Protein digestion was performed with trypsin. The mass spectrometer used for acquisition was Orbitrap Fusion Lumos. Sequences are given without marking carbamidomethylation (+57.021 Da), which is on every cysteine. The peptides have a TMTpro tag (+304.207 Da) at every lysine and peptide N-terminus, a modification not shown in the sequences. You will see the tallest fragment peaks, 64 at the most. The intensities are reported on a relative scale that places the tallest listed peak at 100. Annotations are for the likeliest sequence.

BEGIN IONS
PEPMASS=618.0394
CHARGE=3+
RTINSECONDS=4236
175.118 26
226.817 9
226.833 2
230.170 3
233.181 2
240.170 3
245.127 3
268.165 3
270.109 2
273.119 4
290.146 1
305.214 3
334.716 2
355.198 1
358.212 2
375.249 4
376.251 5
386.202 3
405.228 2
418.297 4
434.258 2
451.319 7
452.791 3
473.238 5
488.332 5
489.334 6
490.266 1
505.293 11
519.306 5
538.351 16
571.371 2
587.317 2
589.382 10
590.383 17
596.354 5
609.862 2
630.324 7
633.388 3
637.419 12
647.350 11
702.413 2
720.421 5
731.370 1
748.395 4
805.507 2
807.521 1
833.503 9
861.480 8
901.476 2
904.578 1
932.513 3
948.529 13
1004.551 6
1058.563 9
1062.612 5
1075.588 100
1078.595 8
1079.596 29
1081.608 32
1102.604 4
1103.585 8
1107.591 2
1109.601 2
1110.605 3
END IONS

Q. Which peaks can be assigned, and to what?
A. 451.319 = y1+, 538.351 = y2+, 637.419 = y3+, 807.521 = y5+, 904.578 = y6+, 452.791 = y6++, 418.297 = b1+, 633.388 = b3+, 720.421 = b4+, 833.503 = b5+, 948.529 = b6+, 1102.604 = b8+, 702.413 = b4-H2O+, 805.507 = a5+, 305.214 = tag ion

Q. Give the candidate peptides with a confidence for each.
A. ITNSLDPGIVSK (99%)

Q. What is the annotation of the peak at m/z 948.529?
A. Identity of m/z 948.529: b6+ - the first 6 residues (ITNSLD), charge 1+.